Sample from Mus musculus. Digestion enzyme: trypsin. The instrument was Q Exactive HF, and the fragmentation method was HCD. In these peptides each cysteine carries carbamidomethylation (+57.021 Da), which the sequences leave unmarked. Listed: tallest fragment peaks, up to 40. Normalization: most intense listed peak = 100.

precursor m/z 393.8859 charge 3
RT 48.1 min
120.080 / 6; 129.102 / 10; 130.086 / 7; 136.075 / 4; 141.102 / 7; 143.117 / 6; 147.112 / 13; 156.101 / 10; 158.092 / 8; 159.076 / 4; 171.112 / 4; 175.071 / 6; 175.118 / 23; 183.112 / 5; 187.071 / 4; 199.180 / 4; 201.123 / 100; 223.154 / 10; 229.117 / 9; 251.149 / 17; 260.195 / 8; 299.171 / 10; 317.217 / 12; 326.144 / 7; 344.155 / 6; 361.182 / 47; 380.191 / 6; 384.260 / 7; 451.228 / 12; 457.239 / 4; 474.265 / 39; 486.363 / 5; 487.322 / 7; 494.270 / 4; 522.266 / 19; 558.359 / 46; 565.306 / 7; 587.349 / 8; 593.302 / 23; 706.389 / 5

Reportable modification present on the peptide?
No, nothing to report.

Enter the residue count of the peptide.
The peptide is 11 residues long.

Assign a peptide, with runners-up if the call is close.
HLEAAALLGER
Estimated confidence: 0.99

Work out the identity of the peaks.
361.18 = y(3), 474.27 = y(4), 175.12 = y(1), 593.30 = b(6), 522.27 = b(5), 251.15 = b(2), 451.23 = b(4), 223.15 = a(2), 587.35 = y(5), 158.09 = y(1)-NH3, 565.31 = a(6), 143.12 = internal LG-CO, 344.16 = y(3)-NH3, 380.19 = b(3), 706.39 = b(7), 494.27 = b(10)-H2O++, 457.24 = y(4)-NH3, 187.07 = internal GE, 171.11 = internal LG, 159.08 = internal GE-CO

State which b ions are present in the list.
b2, b3, b4, b5, b6 and b7.

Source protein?
tRNA (adenine(58)-N(1))-methyltransferase non-catalytic subunit TRM6 (Trmt6, Q8CE96), residues 357 to 367.